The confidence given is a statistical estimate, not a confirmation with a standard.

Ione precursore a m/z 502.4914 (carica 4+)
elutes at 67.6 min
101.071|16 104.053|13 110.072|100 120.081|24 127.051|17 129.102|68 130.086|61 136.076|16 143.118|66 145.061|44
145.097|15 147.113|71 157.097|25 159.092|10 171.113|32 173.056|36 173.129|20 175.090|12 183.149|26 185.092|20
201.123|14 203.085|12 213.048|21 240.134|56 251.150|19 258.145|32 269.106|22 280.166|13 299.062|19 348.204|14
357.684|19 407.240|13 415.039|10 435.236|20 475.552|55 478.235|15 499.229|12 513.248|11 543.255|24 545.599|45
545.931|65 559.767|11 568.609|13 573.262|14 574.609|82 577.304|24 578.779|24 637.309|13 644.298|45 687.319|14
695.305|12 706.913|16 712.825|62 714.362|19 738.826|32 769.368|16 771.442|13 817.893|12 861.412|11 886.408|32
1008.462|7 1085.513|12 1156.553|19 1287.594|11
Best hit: N[+0.9840]GLSPLHMAAQGDHVECVK (good, 95%)
Molecular formula: C84H135N25O28S2 | Error: +0.8 ppm | Bond coverage: 13 of 18 | Taxon: Mus musculus | Order not shown by the fragments: N1-G2, A10-Q11, G12-D13, E16-V18
Annotated peaks:
  147.113 y(1) +K
  478.235 y(4) +ECV
  577.304 y(5) +V
  714.362 y(6) +H
  357.684 y(6)²⁺
  886.408 y(8) +GD
  1085.513 y(10) +AQ
  543.255 y(10)²⁺
  1156.553 y(11) +A
  578.779 y(11)²⁺
  1287.594 y(12) +M
  644.298 y(12)²⁺
  712.825 y(13)²⁺ +H
  475.552 y(13)³⁺
  769.368 y(14)²⁺ +L
  513.248 y(14)³⁺
  817.893 y(15)²⁺ +P
  545.599 y(15)³⁺
  861.412 y(16)²⁺ +S
  574.609 y(16)³⁺
  173.056 b(2) +N[+0.9840]G
  129.102 y(1)-H2O
  130.086 y(1)-NH3
  499.229 y(9)-NH3²⁺
  145.061 a(2)
  258.145 a(3)
  143.118 GL-CO internal
  157.097 SP-CO internal
  171.113 GL internal
  173.129 LS-CO internal
  175.090 MA-CO internal
  185.092 SP internal
  201.123 LS internal
  203.085 MA internal
  251.150 LH internal
  269.106 HM internal
  348.204 PLH internal
  435.236 SPLH internal
  101.071 immonium Q
  104.053 immonium M
  110.072 immonium H
  545.931 y(15)³⁺ 13C

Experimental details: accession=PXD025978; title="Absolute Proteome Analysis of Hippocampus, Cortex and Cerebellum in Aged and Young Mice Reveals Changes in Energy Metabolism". The sample under study is from Mus musculus. Conditions of this sample: strain: C57BL/10J; extract: SDS lysate, MED FASP LysC and trypsin digest. Proteins were cut into peptides with trypsin. Fragmentation was carried out by HCD, with Q Exactive HF as the instrument.